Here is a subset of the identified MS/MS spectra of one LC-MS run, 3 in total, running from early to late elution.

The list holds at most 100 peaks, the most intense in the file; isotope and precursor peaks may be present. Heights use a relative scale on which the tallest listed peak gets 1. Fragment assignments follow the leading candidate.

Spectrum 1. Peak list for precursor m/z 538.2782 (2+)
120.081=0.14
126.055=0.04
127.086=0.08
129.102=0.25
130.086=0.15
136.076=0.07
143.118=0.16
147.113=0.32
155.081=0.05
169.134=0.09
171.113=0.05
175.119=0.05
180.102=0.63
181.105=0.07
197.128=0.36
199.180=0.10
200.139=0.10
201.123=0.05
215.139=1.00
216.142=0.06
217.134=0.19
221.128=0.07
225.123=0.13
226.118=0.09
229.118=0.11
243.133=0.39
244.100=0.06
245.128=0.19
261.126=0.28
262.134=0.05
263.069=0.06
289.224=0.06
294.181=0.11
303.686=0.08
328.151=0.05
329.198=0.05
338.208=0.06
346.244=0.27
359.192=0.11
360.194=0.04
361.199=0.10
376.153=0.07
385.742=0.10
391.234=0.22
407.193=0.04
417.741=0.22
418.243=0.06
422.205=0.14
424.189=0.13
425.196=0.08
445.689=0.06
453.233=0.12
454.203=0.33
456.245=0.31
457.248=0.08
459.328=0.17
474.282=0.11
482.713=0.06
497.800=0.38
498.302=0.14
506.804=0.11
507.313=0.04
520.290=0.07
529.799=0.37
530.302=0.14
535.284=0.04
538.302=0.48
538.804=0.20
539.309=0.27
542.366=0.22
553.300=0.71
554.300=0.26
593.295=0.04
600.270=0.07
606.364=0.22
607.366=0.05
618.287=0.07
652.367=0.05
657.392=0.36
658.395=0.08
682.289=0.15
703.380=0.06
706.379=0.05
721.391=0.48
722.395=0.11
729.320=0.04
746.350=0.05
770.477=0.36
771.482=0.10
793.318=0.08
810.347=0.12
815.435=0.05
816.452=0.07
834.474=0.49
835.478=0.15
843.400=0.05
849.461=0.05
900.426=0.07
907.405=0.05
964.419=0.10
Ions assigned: y1 (147.11); y3 (359.19); y4 (456.25); y5 (553.30); y6 (652.37); y7 (815.44); b2 (261.13); b3 (424.19); y1-H2O (129.10); y1-NH3 (130.09); y5-H2O (535.28); b2-CH4SO (197.13); b3-CH4SO (360.19); immonium Y (136.08); y4 isotope (457.25); y5 isotope (554.30)
Candidate peptides:
* LM(ox)YVPPPDK	99%

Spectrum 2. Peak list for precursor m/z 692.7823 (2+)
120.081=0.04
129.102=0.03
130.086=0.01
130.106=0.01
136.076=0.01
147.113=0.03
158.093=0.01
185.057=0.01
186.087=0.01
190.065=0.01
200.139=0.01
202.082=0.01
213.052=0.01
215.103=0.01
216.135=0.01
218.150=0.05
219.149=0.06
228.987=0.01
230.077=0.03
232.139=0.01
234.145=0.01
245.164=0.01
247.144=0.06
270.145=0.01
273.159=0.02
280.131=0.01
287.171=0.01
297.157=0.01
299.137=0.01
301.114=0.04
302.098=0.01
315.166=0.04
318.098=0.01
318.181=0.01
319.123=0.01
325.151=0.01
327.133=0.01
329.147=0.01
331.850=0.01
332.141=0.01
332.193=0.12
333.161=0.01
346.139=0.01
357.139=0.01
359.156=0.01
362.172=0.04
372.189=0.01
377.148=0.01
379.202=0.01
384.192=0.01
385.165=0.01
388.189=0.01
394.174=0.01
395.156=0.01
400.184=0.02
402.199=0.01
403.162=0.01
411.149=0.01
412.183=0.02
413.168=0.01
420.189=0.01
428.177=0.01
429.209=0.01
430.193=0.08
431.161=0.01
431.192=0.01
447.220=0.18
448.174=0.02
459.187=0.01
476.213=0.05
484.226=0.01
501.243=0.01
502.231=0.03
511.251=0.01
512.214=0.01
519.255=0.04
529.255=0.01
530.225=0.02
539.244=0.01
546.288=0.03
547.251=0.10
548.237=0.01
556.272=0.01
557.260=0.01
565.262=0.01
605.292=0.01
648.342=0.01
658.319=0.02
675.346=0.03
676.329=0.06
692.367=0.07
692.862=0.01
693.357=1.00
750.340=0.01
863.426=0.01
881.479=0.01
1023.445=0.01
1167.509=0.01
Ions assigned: y2 (232.14); y6 (750.34); y7 (863.43); y8 (1023.45); y10 (1167.51); y1-NH3 (158.09); a2 (190.07)
Candidate peptides:
* GC(cam)GSC(cam)LNC(cam)MLGR	90%

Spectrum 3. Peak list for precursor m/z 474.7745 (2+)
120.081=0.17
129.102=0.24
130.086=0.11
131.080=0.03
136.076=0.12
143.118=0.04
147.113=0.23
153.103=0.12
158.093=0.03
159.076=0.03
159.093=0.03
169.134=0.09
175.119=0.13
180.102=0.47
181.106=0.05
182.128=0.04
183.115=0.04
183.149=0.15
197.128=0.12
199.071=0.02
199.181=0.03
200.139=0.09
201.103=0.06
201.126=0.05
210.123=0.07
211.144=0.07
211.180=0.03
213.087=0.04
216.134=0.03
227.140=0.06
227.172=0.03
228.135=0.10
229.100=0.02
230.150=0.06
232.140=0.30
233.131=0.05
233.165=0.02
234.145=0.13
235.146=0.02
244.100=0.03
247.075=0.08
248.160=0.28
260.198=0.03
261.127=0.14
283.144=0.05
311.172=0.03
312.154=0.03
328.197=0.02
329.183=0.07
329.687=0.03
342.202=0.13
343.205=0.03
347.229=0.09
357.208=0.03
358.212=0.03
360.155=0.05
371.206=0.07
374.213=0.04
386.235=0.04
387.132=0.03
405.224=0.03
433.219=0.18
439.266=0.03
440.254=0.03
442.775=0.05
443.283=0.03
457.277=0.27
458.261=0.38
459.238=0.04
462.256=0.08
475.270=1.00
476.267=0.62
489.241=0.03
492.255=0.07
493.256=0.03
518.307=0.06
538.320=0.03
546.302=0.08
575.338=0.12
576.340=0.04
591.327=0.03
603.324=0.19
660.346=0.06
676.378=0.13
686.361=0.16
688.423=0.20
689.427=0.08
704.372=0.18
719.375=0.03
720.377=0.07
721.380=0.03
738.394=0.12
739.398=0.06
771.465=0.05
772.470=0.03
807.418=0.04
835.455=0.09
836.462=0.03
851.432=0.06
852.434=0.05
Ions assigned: y1 (147.11); y2 (234.15); y3 (347.23); y4 (462.26); y5 (575.34); y6 (688.42); y7 (835.46); b2 (261.13); b3 (374.21); y1-H2O (129.10); y1-NH3 (130.09); y2-H2O (216.13); y7-CH4SO (771.47); b2-CH4SO (197.13); b5-CH4SO (538.32); a2 (233.13); parent-CH4SO++ (442.78); y2 isotope (235.15); y5 isotope (576.34); y6 isotope (689.43); y7-CH4SO isotope (772.47); y7 isotope (836.46)
Candidate peptides:
* LM(ox)LLDISK	99%

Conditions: The sample: organism: Metallosphaera javensis; material: whole cells; treatment: none (host monoculture). The protease here was trypsin. Fragmentation: HCD; instrument: Orbitrap Exploris 480.